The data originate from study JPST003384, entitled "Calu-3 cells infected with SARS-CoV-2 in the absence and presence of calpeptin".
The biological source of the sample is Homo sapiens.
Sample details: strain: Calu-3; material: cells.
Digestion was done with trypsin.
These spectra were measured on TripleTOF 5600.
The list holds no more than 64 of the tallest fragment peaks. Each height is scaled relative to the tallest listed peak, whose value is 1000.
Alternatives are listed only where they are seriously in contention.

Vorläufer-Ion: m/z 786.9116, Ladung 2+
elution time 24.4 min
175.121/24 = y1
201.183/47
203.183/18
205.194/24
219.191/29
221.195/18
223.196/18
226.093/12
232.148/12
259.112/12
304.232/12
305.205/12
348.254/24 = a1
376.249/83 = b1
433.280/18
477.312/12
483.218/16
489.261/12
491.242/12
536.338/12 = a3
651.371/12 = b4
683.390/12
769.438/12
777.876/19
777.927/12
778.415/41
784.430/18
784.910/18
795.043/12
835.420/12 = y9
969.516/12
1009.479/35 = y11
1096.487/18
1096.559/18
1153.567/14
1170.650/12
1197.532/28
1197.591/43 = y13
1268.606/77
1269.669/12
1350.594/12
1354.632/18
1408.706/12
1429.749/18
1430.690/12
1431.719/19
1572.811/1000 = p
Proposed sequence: [+304.2054]-ATSSSSGSLSATGR (0.90)
Bonds covered: 5 of 13 | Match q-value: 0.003 | Protein match: Lamin-B2 (LMNB2, Q03252) | Residues: 417-430 | Taxon: Homo sapiens | Observed mass: 1571.809 Da | Order taken from the database: T2-S3, S6-G13